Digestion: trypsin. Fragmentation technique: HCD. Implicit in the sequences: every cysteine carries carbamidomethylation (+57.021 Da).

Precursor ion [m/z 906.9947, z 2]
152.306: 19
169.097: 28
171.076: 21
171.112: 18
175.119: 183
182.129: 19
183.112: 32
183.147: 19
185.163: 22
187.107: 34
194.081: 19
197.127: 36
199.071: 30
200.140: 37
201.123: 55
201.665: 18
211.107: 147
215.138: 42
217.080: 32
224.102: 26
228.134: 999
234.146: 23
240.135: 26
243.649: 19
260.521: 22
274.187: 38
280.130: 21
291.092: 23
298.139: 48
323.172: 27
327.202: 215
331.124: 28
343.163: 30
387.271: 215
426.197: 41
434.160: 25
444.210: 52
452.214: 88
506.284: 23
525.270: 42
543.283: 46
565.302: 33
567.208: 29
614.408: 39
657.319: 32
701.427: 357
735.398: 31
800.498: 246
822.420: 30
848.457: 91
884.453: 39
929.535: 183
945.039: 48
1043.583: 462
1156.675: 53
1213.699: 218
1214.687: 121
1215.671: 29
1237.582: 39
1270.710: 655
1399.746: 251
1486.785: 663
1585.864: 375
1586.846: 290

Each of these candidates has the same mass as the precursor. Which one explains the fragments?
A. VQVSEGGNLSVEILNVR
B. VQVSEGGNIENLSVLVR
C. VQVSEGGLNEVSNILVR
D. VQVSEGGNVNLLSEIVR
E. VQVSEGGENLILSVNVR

The answer is VQVSEGGLNEVSNILVR, option C.

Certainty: 0.99
Annotated peaks: b(2) 228.134, y(14) 1486.785, y(12) 1270.710, y(9) 1043.583, y(15) 1585.864, y(6) 701.427, y(13) 1399.746, y(7) 800.498, y(11) 1213.699, b(3) 327.202, y(3) 387.271, y(1) 175.119, y(8) 929.535, b(2)-NH3 211.107, y(16)-H2O(2+) 848.457, y(10) 1156.675, int. QVSE 444.210, b(5) 543.283, b(5)-H2O 525.270, b(9) 884.453, y(5) 614.408, y(2) 274.187, a(2) 200.140, int. VS 187.107, int. SE 217.080, b(7) 657.319, int. NEV 343.163, int. SE-H2O 199.071, int. SEGG 331.124, int. VS-H2O 169.097, int. GL 171.112